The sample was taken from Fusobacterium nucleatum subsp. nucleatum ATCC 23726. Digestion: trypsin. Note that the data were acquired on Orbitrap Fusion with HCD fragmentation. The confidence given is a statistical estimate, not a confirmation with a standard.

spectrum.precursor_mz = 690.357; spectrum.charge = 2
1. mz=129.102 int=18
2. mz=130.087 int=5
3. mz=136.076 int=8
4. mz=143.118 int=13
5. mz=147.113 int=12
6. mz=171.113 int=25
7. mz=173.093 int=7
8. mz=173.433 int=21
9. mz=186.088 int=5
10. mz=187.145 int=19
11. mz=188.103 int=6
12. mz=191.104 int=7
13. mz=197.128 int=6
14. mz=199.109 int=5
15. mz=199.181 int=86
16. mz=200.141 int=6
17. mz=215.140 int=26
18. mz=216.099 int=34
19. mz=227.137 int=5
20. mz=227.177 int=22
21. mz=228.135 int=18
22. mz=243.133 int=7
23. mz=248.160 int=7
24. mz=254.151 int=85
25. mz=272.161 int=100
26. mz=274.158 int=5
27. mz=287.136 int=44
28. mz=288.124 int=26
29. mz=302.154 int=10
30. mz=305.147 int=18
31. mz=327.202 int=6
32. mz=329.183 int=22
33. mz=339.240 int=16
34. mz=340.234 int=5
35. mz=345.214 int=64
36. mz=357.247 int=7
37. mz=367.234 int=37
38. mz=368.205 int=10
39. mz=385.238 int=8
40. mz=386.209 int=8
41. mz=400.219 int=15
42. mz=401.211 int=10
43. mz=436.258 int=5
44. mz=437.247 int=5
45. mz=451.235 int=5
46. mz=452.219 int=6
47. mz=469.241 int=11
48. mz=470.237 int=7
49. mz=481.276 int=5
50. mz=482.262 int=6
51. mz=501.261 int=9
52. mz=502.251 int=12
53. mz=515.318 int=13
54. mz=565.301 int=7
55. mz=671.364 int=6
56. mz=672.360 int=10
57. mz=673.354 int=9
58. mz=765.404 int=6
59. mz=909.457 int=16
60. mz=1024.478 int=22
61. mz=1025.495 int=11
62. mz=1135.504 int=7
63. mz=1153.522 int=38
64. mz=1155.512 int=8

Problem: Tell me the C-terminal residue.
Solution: Lysine (K).

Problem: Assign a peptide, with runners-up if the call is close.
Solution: IIEN(+0.98)GSSYGLPTK
Confidence in the match: secure, 99%

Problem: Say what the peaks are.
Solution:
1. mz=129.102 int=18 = y1-H2O
2. mz=130.087 int=5 = y1-NH3
3. mz=136.076 int=8 = Imm-Y
4. mz=143.118 int=13 = ?
5. mz=147.113 int=12 = y1
6. mz=171.113 int=25 = ?
7. mz=173.093 int=7 = ?
8. mz=173.433 int=21 = ?
9. mz=186.088 int=5 = ?
10. mz=187.145 int=19 = ?
11. mz=188.103 int=6 = ?
12. mz=191.104 int=7 = ?
13. mz=197.128 int=6 = ?
14. mz=199.109 int=5 = ?
15. mz=199.181 int=86 = a2
16. mz=200.141 int=6 = ?
17. mz=215.140 int=26 = ?
18. mz=216.099 int=34 = ?
19. mz=227.137 int=5 = ?
20. mz=227.177 int=22 = b2
21. mz=228.135 int=18 = ?
22. mz=243.133 int=7 = ?
23. mz=248.160 int=7 = y2
24. mz=254.151 int=85 = ?
25. mz=272.161 int=100 = ?
26. mz=274.158 int=5 = ?
27. mz=287.136 int=44 = ?
28. mz=288.124 int=26 = ?
29. mz=302.154 int=10 = ?
30. mz=305.147 int=18 = ?
31. mz=327.202 int=6 = y3-H2O
32. mz=329.183 int=22 = ?
33. mz=339.240 int=16 = ?
34. mz=340.234 int=5 = ?
35. mz=345.214 int=64 = y3
36. mz=357.247 int=7 = ?
37. mz=367.234 int=37 = ?
38. mz=368.205 int=10 = ?
39. mz=385.238 int=8 = ?
40. mz=386.209 int=8 = ?
41. mz=400.219 int=15 = ?
42. mz=401.211 int=10 = ?
43. mz=436.258 int=5 = ?
44. mz=437.247 int=5 = ?
45. mz=451.235 int=5 = ?
46. mz=452.219 int=6 = ?
47. mz=469.241 int=11 = ?
48. mz=470.237 int=7 = ?
49. mz=481.276 int=5 = ?
50. mz=482.262 int=6 = ?
51. mz=501.261 int=9 = ?
52. mz=502.251 int=12 = ?
53. mz=515.318 int=13 = y5
54. mz=565.301 int=7 = ?
55. mz=671.364 int=6 = ?
56. mz=672.360 int=10 = ?
57. mz=673.354 int=9 = ?
58. mz=765.404 int=6 = y7
59. mz=909.457 int=16 = y9
60. mz=1024.478 int=22 = y10
61. mz=1025.495 int=11 = ?
62. mz=1135.504 int=7 = y11-H2O
63. mz=1153.522 int=38 = y11
64. mz=1155.512 int=8 = ?

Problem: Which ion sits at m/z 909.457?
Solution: Identity of m/z 909.457: y9 - the last 9 residues (GSSYGLPTK), charge 1+.